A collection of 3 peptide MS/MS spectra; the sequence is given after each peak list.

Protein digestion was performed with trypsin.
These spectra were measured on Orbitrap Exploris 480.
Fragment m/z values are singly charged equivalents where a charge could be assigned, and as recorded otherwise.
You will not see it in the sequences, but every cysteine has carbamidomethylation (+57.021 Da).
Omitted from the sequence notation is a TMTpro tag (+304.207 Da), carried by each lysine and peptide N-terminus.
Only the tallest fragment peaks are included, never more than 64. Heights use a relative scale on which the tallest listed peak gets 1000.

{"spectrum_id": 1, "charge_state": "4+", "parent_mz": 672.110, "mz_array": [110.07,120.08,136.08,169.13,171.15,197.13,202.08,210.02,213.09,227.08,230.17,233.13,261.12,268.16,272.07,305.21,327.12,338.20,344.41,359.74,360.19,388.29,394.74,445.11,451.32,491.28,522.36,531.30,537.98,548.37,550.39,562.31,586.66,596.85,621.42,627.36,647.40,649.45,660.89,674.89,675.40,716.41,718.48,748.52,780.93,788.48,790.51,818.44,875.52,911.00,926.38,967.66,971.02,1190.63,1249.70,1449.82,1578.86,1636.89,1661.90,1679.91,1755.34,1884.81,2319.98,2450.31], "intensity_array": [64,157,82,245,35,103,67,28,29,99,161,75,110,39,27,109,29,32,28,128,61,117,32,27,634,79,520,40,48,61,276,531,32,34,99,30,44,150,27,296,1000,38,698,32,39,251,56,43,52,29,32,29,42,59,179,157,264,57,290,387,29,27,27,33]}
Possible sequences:
1. GEAIISNASCTTNCLAPVAK, probability 0.90
Marked peaks: 451.32 -> y1, 522.36 -> y2, 621.42 -> y3, 718.48 -> y4, 359.74 -> y4^2, 491.28 -> b2, 562.31 -> b3, 675.40 -> b4, 788.48 -> b5, 875.52 -> b6, 647.40 -> a4, 169.13 -> PV-CO internal, 197.13 -> PV internal, 202.08 -> SN internal, 268.16 -> APV internal, 305.21 -> tag ion

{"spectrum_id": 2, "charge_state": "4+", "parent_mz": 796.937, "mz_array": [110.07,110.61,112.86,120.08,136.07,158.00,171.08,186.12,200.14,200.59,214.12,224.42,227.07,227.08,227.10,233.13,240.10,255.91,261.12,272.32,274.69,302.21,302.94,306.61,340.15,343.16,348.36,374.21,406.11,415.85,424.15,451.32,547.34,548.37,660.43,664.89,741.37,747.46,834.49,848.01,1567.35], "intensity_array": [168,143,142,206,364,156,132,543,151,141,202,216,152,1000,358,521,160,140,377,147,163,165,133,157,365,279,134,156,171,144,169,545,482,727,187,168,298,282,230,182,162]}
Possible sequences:
1. IELSSTQQTEINLPYITADASGPK, probability 0.90
Marked peaks: 451.32 -> y1, 548.37 -> y2, 274.69 -> y2^2, 547.34 -> b2, 660.43 -> b3, 747.46 -> b4, 834.49 -> b5, 374.21 -> LPY internal, 136.07 -> imm Y

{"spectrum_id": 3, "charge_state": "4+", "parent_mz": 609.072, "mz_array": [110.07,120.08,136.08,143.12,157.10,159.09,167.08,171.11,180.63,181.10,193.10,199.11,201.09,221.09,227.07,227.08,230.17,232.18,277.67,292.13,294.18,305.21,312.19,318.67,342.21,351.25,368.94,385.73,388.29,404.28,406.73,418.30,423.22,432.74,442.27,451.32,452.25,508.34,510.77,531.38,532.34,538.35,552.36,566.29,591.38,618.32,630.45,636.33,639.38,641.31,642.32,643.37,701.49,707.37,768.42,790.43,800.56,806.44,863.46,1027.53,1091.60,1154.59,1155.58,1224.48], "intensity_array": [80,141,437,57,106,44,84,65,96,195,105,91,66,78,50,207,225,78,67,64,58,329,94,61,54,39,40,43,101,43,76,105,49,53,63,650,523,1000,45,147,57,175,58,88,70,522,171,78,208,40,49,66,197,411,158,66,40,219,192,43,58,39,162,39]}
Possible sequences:
1. M[Oxidation]PSAVGYQPTLAEEMGK, probability 0.99
Marked peaks: 451.32 -> y1, 508.34 -> y2, 639.38 -> y3, 768.42 -> y4, 452.25 -> b1, 636.33 -> b3, 707.37 -> b4, 806.44 -> b5, 863.46 -> b6, 1154.59 -> b8, 618.32 -> b3-H2O, 643.37 -> b4-CH4SO, 143.12 -> AV-CO internal, 157.10 -> VG internal, 171.11 -> AV internal, 181.10 -> PT-H2O internal, 193.10 -> GY-CO internal, 199.11 -> PT internal, 201.09 -> AE internal, 221.09 -> GY internal, 292.13 -> YQ internal, 294.18 -> PTL-H2O internal, 312.19 -> PTL internal, 641.31 -> PTLAEE internal, 136.08 -> imm Y, 305.21 -> tag ion